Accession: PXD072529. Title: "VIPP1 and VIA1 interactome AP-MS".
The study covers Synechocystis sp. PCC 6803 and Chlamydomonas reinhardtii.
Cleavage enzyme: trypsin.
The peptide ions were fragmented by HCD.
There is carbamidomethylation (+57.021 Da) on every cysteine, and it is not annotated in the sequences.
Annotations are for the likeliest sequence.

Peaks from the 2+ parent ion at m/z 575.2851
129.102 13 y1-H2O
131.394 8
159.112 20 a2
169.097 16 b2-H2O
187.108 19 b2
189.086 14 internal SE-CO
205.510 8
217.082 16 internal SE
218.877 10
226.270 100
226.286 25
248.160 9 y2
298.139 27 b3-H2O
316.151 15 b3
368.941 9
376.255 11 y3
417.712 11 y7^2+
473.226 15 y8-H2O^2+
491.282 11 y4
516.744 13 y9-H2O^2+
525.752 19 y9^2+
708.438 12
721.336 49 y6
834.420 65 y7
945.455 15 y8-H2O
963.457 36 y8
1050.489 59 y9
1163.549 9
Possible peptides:
1) VSELDDDKTK (secure, 99%)
Modifications: none | Theoretical neutral mass: 1148.5561 Da | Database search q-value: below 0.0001 | Residues the ladder does not order: T9-K10